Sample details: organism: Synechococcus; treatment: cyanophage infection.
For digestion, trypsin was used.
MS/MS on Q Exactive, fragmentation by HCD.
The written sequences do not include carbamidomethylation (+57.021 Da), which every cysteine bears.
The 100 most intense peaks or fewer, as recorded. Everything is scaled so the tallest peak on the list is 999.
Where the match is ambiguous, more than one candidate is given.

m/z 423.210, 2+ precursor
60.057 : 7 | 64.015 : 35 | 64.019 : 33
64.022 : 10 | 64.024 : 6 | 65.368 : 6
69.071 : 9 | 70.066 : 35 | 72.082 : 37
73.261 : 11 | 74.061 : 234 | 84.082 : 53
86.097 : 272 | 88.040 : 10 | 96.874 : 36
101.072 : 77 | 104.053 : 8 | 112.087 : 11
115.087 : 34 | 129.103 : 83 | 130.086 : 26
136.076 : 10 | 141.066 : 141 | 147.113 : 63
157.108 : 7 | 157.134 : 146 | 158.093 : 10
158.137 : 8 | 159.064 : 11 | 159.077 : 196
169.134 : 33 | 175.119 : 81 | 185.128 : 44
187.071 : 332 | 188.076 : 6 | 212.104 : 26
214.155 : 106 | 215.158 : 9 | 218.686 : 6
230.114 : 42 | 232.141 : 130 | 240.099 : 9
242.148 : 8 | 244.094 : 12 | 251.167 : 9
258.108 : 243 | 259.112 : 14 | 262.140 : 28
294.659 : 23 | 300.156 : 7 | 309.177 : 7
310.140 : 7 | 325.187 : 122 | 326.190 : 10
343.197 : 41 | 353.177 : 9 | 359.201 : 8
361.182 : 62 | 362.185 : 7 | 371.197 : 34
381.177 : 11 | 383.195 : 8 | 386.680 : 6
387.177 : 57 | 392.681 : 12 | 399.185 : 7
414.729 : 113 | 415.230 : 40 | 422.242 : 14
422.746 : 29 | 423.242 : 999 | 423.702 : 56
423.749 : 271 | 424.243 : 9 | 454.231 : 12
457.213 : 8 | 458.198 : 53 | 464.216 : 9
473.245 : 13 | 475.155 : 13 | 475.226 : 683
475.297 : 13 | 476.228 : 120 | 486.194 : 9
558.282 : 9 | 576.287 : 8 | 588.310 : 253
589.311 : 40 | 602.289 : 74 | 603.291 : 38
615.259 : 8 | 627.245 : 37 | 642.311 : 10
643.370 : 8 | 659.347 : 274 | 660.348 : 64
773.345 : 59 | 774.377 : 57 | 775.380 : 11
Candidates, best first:
- ADAINEGR, 0.99
Elemental formula: C33H56N12O14
Share of listed intensity explained: 49%
Bonds covered: 7 of 7
Stretches of unproven order: none
What each peak is:
86.097: imm(L/I)
88.040: imm(D)
112.087: imm(R-17)
157.108: y1-18
157.134: int. AI-28
158.093: y1-17
158.137: int. AI-28 isotope
159.077: a2
175.119: y1
185.128: int. AI
187.071: b2
188.076: b2 isotope
230.114: a3
232.141: y2
240.099: b3-18
244.094: int. NE
258.108: b3
259.112: b3 isotope
294.659: y5^2+
300.156: int. DAI
361.182: y3
362.185: y3 isotope
457.213: y4-18
458.198: y4-17
475.226: y4
476.228: y4 isotope
588.310: y5
589.311: y5 isotope
659.347: y6
660.348: y6 isotope
774.377: y7
775.380: y7 isotope